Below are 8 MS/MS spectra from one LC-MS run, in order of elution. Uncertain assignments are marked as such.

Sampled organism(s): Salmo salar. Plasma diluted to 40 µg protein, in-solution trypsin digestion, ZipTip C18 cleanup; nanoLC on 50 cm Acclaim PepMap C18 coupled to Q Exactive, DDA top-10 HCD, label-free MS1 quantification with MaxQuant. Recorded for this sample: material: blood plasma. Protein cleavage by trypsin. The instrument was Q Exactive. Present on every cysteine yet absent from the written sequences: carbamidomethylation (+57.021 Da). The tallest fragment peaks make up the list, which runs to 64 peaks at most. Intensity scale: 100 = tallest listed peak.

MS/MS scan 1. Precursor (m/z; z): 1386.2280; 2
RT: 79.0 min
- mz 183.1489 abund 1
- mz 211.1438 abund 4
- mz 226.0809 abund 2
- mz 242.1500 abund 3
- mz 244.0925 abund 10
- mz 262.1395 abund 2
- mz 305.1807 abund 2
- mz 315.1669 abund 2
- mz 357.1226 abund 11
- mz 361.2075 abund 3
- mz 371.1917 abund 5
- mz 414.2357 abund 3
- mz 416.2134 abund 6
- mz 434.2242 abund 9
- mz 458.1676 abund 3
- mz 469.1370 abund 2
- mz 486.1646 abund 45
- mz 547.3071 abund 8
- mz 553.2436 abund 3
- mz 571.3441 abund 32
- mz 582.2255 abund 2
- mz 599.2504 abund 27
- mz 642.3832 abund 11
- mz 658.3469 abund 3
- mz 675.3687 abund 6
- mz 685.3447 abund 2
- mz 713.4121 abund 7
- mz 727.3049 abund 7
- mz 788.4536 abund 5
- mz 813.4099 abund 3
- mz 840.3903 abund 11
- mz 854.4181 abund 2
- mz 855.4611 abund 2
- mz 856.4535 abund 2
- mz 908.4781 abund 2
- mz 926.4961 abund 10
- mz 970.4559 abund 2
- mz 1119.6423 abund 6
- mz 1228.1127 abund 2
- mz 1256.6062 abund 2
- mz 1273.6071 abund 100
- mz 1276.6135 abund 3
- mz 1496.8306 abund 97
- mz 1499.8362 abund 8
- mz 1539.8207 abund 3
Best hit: QLTLSGIYTHITKHYPYYRTADK picked at isotope +2
Estimated probability: 60%
Fragment assignments: 242.1500: b2, 262.1395: y2, 315.1669: y3-H2O, 416.2134: y4-H2O, 434.2242: y4, 713.4121: b7

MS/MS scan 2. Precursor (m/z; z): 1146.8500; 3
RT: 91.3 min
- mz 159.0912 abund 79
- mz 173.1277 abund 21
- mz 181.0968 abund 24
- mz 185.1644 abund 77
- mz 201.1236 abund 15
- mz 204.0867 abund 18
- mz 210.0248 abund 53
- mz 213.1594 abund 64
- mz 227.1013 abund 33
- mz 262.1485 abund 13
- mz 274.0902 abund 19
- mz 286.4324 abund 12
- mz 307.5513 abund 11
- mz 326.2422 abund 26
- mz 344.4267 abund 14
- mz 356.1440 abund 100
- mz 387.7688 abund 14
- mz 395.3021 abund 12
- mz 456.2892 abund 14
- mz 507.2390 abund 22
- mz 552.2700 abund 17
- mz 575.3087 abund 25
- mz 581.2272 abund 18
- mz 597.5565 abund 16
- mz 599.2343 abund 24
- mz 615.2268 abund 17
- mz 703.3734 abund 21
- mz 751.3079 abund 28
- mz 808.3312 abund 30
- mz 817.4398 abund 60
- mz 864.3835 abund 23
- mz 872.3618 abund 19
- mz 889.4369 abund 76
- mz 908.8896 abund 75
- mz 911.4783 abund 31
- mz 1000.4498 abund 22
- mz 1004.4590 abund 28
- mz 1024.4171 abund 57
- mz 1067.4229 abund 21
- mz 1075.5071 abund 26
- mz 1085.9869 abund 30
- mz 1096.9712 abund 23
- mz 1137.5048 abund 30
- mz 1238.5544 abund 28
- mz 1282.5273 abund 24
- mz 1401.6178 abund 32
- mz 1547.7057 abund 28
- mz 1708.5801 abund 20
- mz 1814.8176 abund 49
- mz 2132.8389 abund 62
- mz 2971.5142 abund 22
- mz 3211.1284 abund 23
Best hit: VILAESDQFTAKPCEGCQYTLCLCAEESR picked at isotope +3
Estimated probability: 85%
Modified residues: only the fixed ones | Theoretical neutral mass: 3434.5251 Da | Bonds covered: 10 of 28 | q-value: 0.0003
Fragment assignments: 185.1644: a2, 213.1594: b2, 262.1485: y2, 326.2422: b3, 751.3079: y6, 864.3835: y7, 1024.4171: y8, 1137.5048: y9, 1238.5544: y10, 1401.6178: y11, 2132.8389: y17

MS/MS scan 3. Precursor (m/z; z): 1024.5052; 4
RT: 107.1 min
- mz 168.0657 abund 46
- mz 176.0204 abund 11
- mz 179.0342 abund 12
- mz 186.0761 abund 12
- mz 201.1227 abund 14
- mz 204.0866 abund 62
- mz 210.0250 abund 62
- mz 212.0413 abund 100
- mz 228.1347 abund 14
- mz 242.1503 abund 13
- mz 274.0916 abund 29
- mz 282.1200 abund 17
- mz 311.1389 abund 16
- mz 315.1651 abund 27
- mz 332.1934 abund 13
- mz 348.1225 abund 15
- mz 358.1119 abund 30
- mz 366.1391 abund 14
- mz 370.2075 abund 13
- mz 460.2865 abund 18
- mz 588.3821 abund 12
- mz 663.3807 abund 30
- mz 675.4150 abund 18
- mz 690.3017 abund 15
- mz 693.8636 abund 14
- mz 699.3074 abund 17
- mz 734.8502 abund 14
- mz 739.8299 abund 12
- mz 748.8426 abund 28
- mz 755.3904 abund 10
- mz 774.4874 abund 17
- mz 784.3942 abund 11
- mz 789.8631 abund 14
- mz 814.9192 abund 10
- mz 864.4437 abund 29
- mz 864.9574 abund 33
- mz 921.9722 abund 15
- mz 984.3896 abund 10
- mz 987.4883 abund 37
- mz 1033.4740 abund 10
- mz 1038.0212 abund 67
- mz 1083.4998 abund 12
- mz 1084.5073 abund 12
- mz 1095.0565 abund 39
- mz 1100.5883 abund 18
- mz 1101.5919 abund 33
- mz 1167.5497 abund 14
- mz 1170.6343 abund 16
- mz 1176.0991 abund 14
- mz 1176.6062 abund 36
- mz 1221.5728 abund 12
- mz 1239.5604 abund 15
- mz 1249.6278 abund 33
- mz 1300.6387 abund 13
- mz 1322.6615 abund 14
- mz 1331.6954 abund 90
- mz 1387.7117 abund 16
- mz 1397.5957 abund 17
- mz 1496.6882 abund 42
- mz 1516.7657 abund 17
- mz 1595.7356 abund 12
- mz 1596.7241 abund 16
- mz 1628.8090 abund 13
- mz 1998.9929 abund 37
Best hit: LSNVNQMEHGETGVVFYLTMDVLETDCHVVSKKNAK picked at isotope +2
Estimated probability: 99%
Modified residues: only the fixed ones | Theoretical neutral mass: 4091.9755 Da | Bonds covered: 19 of 35 | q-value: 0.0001
Fragment assignments: 201.1227: b2, 315.1651: b3, 332.1934: y3, 348.1225: int(TMD), 460.2865: y4, 588.3821: y5, 675.4150: y6, 690.3017: b13-H2O++, 693.8636: y12++, 699.3074: b13++, 739.8299: b14-H2O++, 748.8426: b14++, 774.4874: y7, 784.3942: y20+++, 789.8631: b15-NH3++, 814.9192: y14++, 864.4437: y15++, 921.9722: y16++, 987.4883: y17++, 1038.0212: y18++, 1170.6343: y10, 1176.0991: y20++, 1176.6062: y20++ isotope, 1239.5604: b11, 1249.6278: y21++, 1397.5957: b13, 1496.6882: b14, 1595.7356: b15

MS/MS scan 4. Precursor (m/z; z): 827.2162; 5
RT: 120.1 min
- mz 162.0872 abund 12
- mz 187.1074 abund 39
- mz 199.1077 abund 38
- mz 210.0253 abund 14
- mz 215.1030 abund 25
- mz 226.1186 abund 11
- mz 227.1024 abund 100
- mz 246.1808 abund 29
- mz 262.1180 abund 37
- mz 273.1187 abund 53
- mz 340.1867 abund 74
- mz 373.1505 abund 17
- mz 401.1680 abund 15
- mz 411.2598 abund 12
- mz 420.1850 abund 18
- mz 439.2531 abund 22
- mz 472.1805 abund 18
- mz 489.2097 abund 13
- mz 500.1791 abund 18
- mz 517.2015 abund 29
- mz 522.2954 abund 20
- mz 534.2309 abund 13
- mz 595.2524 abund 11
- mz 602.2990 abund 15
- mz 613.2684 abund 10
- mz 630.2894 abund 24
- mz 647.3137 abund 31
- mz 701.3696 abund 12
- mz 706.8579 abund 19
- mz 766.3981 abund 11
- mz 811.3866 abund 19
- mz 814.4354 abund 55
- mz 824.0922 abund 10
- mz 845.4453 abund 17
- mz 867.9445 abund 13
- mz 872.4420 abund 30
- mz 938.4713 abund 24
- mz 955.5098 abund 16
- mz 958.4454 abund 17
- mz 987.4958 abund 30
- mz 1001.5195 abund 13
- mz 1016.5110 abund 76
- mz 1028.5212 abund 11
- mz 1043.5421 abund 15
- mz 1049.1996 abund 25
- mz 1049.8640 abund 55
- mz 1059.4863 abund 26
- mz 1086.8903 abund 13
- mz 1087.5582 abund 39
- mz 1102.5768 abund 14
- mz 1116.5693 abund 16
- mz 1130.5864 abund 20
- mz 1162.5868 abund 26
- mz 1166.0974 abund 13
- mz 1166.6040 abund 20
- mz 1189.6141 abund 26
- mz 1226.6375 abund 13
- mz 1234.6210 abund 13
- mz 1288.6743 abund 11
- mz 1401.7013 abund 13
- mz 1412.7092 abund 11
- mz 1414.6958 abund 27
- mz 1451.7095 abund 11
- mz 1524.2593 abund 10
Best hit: SGQFNLPEIVSFGTWHVVTRFQSTPQKTFSSDFEVK picked at isotope +1
Estimated probability: 90%
Modified residues: none | Theoretical neutral mass: 4130.0538 Da | Bonds covered: 17 of 35 | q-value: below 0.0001
Fragment assignments: 246.1808: y2, 273.1187: b3, 340.1867: int(LPE), 420.1850: b4, 439.2531: int(PEIV), 517.2015: b5-NH3, 522.2954: y4, 534.2309: b5, 630.2894: b6-NH3, 647.3137: b6, 706.8579: y12++, 811.3866: y7, 938.4713: y16++, 958.4454: y8, 1016.5110: y17++, 1049.1996: y27+++, 1059.4863: y9, 1086.8903: y28+++, 1116.5693: y19++, 1166.0974: y20++, 1166.6040: y20++ isotope, 1234.6210: y21++, 1412.7092: y12

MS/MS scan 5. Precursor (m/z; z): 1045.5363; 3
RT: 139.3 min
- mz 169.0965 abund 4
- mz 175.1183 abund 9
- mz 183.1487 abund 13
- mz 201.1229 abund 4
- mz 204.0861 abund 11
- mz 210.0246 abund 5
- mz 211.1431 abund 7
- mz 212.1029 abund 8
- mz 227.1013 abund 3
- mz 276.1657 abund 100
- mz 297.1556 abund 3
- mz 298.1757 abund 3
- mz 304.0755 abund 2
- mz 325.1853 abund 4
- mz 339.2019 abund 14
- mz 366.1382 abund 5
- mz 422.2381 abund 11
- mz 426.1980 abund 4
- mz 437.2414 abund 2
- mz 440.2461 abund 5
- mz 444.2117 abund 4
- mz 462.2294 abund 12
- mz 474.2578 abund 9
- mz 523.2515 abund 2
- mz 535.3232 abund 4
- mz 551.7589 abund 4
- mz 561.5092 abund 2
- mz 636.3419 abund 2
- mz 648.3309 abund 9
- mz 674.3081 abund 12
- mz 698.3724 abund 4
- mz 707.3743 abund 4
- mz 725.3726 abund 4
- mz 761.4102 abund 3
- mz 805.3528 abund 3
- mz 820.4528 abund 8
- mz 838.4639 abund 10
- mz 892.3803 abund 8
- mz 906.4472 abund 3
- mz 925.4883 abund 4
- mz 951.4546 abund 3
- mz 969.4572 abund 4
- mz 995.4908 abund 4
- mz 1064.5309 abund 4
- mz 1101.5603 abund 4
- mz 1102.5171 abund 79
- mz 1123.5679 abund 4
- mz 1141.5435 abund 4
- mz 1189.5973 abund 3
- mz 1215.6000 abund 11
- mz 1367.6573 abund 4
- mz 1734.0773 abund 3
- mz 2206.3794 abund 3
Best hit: TVGDAPALLSSEPEPIQTLIPLSMPDAN[+0.9840]TR
Estimated probability: 90%
Modified residues: deamidation on N28 | Theoretical neutral mass: 3133.5853 Da | Precursor mass error: +0.6 ppm | Bonds covered: 13 of 29 | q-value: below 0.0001
Fragment assignments: 169.0965: int(AP), 175.1183: y1, 183.1487: int(PI-CO), 201.1229: b2, 211.1431: int(PI), 227.1013: int(EP), 276.1657: y2, 298.1757: int(PLS), 339.2019: int(PIQ), 426.1980: b5-H2O, 437.2414: int(PEPI), 440.2461: int(PIQT), 444.2117: b5, 462.2294: y4, 523.2515: b6-H2O, 551.7589: y10++, 674.3081: y6, 707.3743: b8-H2O, 805.3528: y7, 820.4528: b9-H2O, 838.4639: b9, 892.3803: y8, 925.4883: b10, 1102.5171: y10, 1123.5679: b12-H2O, 1215.6000: y11, 1367.6573: b14

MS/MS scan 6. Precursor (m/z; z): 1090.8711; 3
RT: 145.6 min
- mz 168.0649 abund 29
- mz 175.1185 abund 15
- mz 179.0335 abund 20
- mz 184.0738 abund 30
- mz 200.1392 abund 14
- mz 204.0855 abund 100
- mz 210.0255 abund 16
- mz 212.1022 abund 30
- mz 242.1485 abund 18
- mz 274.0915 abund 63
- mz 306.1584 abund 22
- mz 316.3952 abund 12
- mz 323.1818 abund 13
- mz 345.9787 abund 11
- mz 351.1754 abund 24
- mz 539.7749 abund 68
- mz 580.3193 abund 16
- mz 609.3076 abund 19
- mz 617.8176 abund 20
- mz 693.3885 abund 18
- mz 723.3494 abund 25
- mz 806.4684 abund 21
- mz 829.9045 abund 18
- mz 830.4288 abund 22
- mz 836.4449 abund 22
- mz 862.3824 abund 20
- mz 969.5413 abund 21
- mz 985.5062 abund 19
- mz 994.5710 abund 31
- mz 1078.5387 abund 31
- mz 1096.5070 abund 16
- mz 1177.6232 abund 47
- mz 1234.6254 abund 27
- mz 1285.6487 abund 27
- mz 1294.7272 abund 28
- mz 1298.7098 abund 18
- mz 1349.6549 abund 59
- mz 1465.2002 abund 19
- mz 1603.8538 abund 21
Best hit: HGGVIMGAIGNAVGLMDDLVGGM[+15.9949]SALSDLHAFK picked at isotope +1
Estimated probability: 55%
Fragment assignments: 242.1485: int(GAI), 323.1818: a4, 351.1754: b4, 539.7749: b12++, 609.3076: b14-NH3++, 617.8176: b14++, 723.3494: b8, 829.9045: y16-H2O++, 836.4449: b9, 1078.5387: b12, 1177.6232: b13, 1234.6254: b14, 1285.6487: y13-CH4SO, 1349.6549: y13

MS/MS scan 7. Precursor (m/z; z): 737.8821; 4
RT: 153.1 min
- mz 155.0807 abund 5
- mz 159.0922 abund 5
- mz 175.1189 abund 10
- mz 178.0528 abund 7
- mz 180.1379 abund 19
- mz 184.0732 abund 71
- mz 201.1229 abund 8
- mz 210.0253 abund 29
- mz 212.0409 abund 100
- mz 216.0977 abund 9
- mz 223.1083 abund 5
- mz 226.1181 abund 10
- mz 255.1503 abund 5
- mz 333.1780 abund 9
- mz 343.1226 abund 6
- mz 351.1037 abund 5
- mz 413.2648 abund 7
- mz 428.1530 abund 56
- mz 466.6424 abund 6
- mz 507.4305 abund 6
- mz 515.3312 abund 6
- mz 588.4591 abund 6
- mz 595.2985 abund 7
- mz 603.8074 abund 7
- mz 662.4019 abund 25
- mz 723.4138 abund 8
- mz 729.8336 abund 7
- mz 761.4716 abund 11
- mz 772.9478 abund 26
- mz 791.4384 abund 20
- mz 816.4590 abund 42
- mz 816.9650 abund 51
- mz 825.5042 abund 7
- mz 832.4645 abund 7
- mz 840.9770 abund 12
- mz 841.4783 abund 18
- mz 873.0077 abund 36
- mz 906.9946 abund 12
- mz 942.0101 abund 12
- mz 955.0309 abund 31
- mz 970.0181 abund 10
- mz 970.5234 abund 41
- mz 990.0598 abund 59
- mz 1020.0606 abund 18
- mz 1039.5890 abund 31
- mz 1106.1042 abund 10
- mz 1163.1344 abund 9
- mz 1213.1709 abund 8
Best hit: ASDSYTNMVAYISVQFNKLIEEIRR picked at isotope +1
Estimated probability: 90%
Modified residues: none | Theoretical neutral mass: 2946.4909 Da | Bonds covered: 7 of 24 | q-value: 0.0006
Fragment assignments: 175.1189: y1, 343.1226: b4-H2O, 723.4138: y11++, 772.9478: y12++, 816.4590: y13++, 816.9650: y13++ isotope, 873.0077: y14++, 990.0598: y16++, 1039.5890: y17++

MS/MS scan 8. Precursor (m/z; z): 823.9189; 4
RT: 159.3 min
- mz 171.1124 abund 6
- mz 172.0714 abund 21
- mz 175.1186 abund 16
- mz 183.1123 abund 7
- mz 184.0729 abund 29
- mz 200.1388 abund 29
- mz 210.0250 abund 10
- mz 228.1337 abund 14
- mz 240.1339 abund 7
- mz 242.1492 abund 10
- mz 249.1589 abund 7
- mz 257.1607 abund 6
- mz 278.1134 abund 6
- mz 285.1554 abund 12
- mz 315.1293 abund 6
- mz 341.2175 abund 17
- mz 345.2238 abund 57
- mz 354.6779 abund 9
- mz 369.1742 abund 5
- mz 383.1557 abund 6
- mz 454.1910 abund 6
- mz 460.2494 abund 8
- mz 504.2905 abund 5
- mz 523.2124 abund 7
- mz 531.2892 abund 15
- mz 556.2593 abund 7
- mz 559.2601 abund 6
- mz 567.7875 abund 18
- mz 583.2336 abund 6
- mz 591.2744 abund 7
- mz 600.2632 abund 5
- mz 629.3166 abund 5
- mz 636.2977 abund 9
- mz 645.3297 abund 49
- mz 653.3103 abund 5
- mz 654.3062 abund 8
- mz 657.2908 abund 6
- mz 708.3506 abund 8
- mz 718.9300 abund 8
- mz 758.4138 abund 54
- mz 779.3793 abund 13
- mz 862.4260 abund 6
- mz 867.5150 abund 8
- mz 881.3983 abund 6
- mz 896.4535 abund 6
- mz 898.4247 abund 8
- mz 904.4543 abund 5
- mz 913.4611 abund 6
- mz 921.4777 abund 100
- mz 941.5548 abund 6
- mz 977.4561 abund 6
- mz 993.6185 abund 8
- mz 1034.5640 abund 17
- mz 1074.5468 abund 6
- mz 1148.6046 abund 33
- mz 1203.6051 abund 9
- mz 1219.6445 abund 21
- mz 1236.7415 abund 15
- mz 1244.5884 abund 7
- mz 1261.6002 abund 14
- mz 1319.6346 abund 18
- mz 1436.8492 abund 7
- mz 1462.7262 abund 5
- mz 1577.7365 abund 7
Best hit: GNIDGTILEYNAVLGALDNEANIYLNADGLR picked at isotope +1
Estimated probability: 98%
Modified residues: none | Theoretical neutral mass: 3290.6419 Da | Bonds covered: 15 of 30 | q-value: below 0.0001
Fragment assignments: 171.1124: int(AV), 172.0714: b2, 175.1186: y1, 200.1388: int(NI-CO), 228.1337: int(NI), 242.1492: int(LGA), 257.1607: a3, 278.1134: int(YN), 285.1554: b3, 315.1293: int(NEA), 341.2175: int(AVLG), 345.2238: y3, 383.1557: b4-NH3, 460.2494: y4, 531.2892: y5, 645.3297: y6, 654.3062: b7-NH3, 758.4138: y7, 904.4543: y8-NH3, 913.4611: b9, 921.4777: y8, 1034.5640: y9, 1148.6046: y10, 1219.6445: y11, 1244.5884: b12-NH3, 1261.6002: b12, 1462.7262: y13